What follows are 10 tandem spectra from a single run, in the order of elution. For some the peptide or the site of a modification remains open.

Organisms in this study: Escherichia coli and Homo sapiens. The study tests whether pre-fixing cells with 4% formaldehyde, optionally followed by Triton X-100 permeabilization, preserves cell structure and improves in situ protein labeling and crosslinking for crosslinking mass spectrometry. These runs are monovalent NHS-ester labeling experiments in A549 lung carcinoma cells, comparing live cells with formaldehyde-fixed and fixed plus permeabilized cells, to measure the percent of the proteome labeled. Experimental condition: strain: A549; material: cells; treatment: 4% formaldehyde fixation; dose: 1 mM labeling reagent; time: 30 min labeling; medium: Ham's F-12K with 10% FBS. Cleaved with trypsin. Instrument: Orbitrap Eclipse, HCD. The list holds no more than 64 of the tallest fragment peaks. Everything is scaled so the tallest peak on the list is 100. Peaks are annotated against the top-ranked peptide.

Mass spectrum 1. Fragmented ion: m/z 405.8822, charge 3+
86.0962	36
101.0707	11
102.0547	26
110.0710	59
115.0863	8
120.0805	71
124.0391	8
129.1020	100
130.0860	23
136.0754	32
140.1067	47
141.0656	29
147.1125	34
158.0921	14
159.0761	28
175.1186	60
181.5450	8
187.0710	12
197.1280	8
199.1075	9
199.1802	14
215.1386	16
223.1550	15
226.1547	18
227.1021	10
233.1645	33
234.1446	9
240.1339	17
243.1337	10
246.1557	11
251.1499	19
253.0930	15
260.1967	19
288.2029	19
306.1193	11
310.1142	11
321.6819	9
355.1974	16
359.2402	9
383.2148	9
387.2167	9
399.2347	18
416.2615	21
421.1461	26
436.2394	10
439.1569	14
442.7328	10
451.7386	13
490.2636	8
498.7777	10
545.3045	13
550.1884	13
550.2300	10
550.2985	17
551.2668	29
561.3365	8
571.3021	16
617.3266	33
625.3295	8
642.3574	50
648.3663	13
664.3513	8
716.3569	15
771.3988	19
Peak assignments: 175.1186 y1, 86.0962 imm(L/I), 617.3266 y5, 102.0547 a1, 158.0921 y1-NH3, 451.7386 y7^2, 246.1557 y2, 442.7328 y7-H2O^2, 359.2402 y3, 387.2167 y6^2
Call: EK[+56.0262]EREEIAR (confidence 0.90)

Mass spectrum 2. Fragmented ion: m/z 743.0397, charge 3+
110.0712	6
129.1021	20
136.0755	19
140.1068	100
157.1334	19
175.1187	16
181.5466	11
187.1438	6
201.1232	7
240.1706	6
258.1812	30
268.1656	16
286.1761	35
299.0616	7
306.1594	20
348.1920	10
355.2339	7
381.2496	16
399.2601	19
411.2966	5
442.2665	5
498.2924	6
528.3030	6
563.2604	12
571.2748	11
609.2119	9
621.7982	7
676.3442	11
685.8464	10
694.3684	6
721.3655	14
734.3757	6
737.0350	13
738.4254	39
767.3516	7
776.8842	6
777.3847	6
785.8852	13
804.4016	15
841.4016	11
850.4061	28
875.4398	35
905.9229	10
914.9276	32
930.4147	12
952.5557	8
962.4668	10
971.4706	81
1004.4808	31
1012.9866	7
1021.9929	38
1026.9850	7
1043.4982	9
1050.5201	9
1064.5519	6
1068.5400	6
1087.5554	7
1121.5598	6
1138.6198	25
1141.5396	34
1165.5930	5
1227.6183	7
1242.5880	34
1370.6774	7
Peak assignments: 971.4706 y16^2, 1021.9929 y17^2, 875.4398 y7, 286.1761 b2, 1242.5880 y10, 1141.5396 y9, 914.9276 y15^2, 1004.4808 y8, 258.1812 a2, 850.4061 y14^2, 306.1594 y2, 157.1334 a1, 399.2601 b3, 175.1187 y1, 268.1656 b2-H2O, 381.2496 b3-H2O, 804.4016 y6, 721.3655 y12^2, 737.0350 precursor-H2O^3, 785.8852 y13^2, 563.2604 y4, 841.4016 y14-H2O^2, 676.3442 y5, 571.2748 y9^2, 905.9229 y15-H2O^2, 685.8464 y11^2, 962.4668 y16-H2O^2, 1012.9866 y17-H2O^2, 1370.6774 y11, 621.7982 y10^2, 777.3847 y13-H2O^2 M+1, 528.3030 b4, 110.0712 imm(H), 776.8842 y13-H2O^2
Call: K[+56.0262]TLEEEAKTHEAQIQEMR (confidence 0.90)

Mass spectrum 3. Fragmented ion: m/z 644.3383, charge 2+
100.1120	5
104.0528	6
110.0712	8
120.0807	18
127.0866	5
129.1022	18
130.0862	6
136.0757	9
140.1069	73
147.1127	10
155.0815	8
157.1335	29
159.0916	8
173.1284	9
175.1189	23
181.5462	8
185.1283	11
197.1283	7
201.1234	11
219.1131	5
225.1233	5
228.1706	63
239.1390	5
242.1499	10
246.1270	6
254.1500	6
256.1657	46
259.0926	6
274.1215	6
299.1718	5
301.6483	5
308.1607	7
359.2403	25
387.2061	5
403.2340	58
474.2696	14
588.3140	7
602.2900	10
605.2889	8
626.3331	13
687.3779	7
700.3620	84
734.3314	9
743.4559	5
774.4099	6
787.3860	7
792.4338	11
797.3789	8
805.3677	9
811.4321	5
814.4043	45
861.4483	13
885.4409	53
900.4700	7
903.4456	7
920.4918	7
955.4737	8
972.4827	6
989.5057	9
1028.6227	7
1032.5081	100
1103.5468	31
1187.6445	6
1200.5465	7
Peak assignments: 1032.5081 y9, 700.3620 y6, 228.1706 a2, 403.2340 b3, 885.4409 y8, 256.1657 b2, 814.4043 b7, 1103.5468 y10, 157.1335 a1, 359.2403 y3, 175.1189 y1, 120.0807 imm(F), 474.2696 b4, 185.1283 internal-AL, 797.3789 b7-NH3, 588.3140 b5, 239.1390 b2-NH3, 219.1131 internal-AF
Call: K[+56.0262]AFANPEDALR (confidence 0.85) / [+56.0262]-KAFANPEDALR (confidence 0.05)
Same sequence; the site is what is uncertain.

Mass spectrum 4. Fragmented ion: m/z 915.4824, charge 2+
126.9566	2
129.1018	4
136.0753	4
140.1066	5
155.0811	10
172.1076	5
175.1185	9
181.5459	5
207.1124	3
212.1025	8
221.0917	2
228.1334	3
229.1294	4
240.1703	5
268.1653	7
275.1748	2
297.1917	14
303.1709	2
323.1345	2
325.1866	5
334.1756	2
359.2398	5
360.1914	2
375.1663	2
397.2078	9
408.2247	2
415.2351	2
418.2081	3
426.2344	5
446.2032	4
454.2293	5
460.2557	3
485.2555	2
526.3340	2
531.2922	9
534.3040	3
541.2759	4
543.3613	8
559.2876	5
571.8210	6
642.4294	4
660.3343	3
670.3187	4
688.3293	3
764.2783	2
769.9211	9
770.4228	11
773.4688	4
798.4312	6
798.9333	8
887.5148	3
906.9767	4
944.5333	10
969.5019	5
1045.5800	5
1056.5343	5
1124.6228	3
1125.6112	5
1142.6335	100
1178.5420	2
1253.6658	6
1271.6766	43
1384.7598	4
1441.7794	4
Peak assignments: 1142.6335 y9, 1271.6766 y10, 770.4228 y13^2 M+1, 155.0811 internal-GP, 944.5333 y7, 397.2078 internal-PGIE, 531.2922 a6, 175.1185 y1, 769.9211 y13^2, 798.9333 y14^2 M+1, 543.3613 y3, 212.1025 internal-GPG, 268.1653 internal-PGI, 1253.6658 y10-H2O, 571.8210 y9^2, 798.4312 y14^2, 1045.5800 y8, 1125.6112 y9-NH3, 559.2876 b6, 359.2398 y2, 325.1866 internal-GPGI, 1441.7794 y12, 136.0753 imm(Y), 446.2032 b5, 642.4294 y4, 1384.7598 y11, 906.9767 precursor-NH3^2, 773.4688 y5, 541.2759 b6-H2O, 670.3187 b7-H2O, 207.1124 a2, 688.3293 b7, 418.2081 a5, 660.3343 a7, 887.5148 y6, 1124.6228 y9-H2O, 415.2351 internal-MVK[+56.0262], 221.0917 internal-YG, 375.1663 internal-YGPG, 526.3340 y3-NH3
Call: AYGPGIEPTGNMVK[+56.0262]K[+56.0262]R (confidence 0.90)

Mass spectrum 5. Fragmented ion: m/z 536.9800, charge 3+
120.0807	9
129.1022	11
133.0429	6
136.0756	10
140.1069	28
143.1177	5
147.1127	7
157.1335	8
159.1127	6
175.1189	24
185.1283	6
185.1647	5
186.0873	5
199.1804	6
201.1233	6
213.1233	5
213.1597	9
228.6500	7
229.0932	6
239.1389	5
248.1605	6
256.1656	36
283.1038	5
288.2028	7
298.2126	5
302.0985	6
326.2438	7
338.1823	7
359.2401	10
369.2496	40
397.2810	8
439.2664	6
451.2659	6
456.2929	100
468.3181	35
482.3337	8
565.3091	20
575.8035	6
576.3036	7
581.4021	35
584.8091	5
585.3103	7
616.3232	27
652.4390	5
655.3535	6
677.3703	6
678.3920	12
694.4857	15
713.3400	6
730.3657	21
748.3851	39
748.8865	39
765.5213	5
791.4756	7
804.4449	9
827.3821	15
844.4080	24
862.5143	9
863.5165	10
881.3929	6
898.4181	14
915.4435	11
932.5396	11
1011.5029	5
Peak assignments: 456.2929 y4, 369.2496 b3, 256.1656 b2, 468.3181 b4, 581.4021 b5, 616.3232 y5, 844.4080 y7, 175.1189 y1, 730.3657 y6, 694.4857 b6, 827.3821 y7-NH3, 898.4181 y8-NH3, 915.4435 y8, 359.2401 y3, 213.1597 internal-LV, 397.2810 internal-K[+56.0262]LV, 228.6500 y4^2, 326.2438 internal-LVI, 288.2028 y2, 439.2664 y4-NH3, 133.0429 imm(C(cam)), 229.0932 internal-NN, 713.3400 y6-NH3, 185.1283 b3^2, 765.5213 b7, 239.1389 b2-NH3, 186.0873 internal-AN, 185.1647 internal-LV-CO, 298.2126 internal-K[+56.0262]L, 1011.5029 y9-NH3
Call: AK[+56.0262]LVILANNC[+57.0215]PALR (confidence 0.90)

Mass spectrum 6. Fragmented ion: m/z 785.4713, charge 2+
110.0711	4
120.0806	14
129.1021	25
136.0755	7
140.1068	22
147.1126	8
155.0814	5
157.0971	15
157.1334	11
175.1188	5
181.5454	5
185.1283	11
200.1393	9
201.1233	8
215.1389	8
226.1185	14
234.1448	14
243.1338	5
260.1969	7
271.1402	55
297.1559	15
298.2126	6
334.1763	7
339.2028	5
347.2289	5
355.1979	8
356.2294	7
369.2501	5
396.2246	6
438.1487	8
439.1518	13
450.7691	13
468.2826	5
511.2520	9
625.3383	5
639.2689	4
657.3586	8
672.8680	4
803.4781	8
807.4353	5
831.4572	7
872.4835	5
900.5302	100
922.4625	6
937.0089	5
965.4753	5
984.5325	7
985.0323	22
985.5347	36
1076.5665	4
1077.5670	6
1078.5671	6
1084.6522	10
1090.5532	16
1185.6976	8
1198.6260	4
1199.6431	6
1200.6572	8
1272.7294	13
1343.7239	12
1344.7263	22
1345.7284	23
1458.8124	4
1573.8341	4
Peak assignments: 900.5302 y8, 120.0806 imm(F), 450.7691 y8^2, 1272.7294 y11, 157.1334 a2, 185.1283 b2, 1084.6522 y9, 1185.6976 y10, 803.4781 y7, 298.2126 b3, 175.1188 y1, 468.2826 b5-H2O
Call: AILSTK[+56.0262]PPGTFLLR (confidence 0.90)

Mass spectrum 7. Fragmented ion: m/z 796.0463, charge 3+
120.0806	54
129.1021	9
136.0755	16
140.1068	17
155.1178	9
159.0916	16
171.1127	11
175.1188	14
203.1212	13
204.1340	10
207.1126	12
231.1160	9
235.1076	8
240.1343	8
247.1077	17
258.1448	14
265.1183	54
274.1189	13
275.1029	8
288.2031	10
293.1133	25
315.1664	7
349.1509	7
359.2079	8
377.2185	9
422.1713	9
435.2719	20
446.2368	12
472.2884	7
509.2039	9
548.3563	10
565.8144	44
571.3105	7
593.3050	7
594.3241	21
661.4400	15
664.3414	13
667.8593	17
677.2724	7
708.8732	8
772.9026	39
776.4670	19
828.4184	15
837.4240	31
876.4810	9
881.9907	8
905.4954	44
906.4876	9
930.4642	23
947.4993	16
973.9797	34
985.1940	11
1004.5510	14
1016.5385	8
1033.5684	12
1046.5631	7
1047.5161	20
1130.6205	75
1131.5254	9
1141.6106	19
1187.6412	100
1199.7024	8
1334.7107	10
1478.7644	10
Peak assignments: 265.1183 a2, 120.0806 imm(F), 772.9026 y14^2, 973.9797 y17^2, 837.4240 y15^2, 293.1133 b2, 930.4642 y16^2, 1047.5161 y18^2, 1141.6106 y10, 136.0755 imm(Y), 159.0916 imm(W), 828.4184 y15-H2O^2, 1004.5510 y9, 664.3414 y6, 274.1189 internal-SW, 446.2368 y4, 207.1126 internal-FS-CO, 204.1340 y2, 509.2039 b4-H2O, 129.1021 y1-H2O, 422.1713 b3-H2O, 235.1076 internal-FS, 708.8732 y12^2, 275.1029 b2-H2O, 593.3050 y5, 571.3105 y10^2, 315.1664 y3-NH3
Call: EYFSWEGAFQHVGK[+56.0262]AFNQGK (confidence 0.90)

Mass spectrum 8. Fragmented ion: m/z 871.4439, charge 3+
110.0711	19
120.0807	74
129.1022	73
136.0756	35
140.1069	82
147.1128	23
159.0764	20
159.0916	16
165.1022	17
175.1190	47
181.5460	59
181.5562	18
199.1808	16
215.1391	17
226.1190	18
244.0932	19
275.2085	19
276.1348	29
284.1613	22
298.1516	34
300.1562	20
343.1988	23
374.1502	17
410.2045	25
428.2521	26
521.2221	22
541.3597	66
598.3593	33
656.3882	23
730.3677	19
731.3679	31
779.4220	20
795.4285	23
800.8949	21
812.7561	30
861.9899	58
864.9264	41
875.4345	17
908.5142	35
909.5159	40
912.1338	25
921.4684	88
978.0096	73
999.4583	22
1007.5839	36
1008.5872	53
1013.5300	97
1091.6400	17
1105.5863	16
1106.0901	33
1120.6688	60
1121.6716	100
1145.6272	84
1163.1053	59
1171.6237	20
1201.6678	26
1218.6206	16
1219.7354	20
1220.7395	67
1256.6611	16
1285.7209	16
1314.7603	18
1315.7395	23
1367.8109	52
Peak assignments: 1013.5300 y19^2, 921.4684 y17^2, 978.0096 y18^2, 541.3597 y4, 1163.1053 y21^2, 175.1190 y1, 864.9264 y16^2, 1106.0901 y20^2 M+1, 656.3882 y5, 800.8949 y15^2, 159.0764 b2, 300.1562 internal-VEA, 1105.5863 y20^2, 1218.6206 y22-NH3^2
Call: SAQDK[+56.0262]ALLQMVEAAGAAEDDPLRR picked at isotope +1 (confidence 0.40) / none of these (confidence 0.60)

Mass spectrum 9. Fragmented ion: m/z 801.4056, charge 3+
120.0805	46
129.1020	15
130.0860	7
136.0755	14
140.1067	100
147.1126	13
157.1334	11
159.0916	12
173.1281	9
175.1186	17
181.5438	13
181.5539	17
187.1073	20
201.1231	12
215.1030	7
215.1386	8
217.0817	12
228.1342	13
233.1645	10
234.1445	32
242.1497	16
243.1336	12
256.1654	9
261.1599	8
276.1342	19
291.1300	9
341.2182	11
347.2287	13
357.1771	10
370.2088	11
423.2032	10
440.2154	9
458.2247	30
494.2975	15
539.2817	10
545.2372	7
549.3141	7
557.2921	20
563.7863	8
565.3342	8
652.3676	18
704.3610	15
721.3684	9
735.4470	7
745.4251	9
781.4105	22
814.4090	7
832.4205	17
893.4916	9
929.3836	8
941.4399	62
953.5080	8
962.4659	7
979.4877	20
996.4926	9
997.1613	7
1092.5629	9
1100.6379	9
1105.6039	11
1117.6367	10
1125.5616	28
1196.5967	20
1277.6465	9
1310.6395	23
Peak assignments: 941.4399 y8, 120.0805 imm(F), 234.1445 y2, 458.2247 b4, 1125.5616 y9, 1310.6395 y11, 781.4105 y7, 1196.5967 y10, 557.2921 b5, 979.4877 b8, 276.1342 internal-FQ, 652.3676 y6, 832.4205 b7, 242.1497 internal-GK[+56.0262], 129.1020 y1-H2O, 494.2975 y4, 704.3610 b6, 228.1342 internal-LN, 347.2287 y3, 147.1126 y1, 201.1231 internal-LS, 217.0817 b2, 341.2182 internal-GK[+56.0262]V, 370.2088 internal-NAK[+56.0262], 357.1771 internal-DGK[+56.0262], 539.2817 b5-H2O, 233.1645 internal-FL-CO, 423.2032 internal-FQF, 440.2154 b4-H2O, 1092.5629 b9, 173.1281 internal-LS-CO, 256.1654 internal-AK[+56.0262], 1277.6465 b11, 565.3342 y5, 261.1599 internal-FL, 545.2372 internal-AK[+56.0262]C[+57.0215]E, 962.4659 b8-NH3, 130.0860 y1-NH3, 814.4090 b7-H2O
Call: TDGK[+56.0262]VFQFLNAK[+56.0262]C[+57.0215]ESAFLSK (confidence 0.90)

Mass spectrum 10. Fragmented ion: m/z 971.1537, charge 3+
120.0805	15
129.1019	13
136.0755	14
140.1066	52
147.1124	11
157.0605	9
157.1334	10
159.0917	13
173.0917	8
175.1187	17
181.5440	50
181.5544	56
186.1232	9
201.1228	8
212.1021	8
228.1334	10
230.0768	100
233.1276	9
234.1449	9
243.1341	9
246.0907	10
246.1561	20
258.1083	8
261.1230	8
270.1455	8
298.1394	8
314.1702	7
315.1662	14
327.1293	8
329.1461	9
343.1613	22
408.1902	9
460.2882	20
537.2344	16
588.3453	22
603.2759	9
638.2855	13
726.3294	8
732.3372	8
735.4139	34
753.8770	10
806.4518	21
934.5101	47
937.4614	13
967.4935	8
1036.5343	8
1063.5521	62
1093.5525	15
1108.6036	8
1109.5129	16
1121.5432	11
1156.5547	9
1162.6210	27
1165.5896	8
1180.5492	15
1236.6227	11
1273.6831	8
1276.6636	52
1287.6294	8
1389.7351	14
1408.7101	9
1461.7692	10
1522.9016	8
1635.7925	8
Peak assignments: 1063.5521 y9, 1276.6636 y11, 934.5101 y8, 735.4139 y6, 1162.6210 y10, 588.3453 y5, 343.1613 internal-NVE, 806.4518 y7, 246.1561 y2, 460.2882 y4, 175.1187 y1, 537.2344 internal-PYFE, 120.0805 imm(F), 1389.7351 y12, 136.0755 imm(Y), 638.2855 internal-PYFET, 408.1902 internal-PYF, 329.1461 internal-EQA, 732.3372 b6-NH3, 1635.7925 b14, 314.1702 internal-EAI
Call: NNIPYFETSAK[+57.0215]EAINVEQAFQTIAR (confidence 0.60) / NNIPYFE[+57.0215]TSAKEAINVEQAFQTIAR (confidence 0.05) / NNIPYFETSAKE[+57.0215]AINVEQAFQTIAR (confidence 0.05) / none of these (confidence 0.30)
Same sequence; the site is what is uncertain.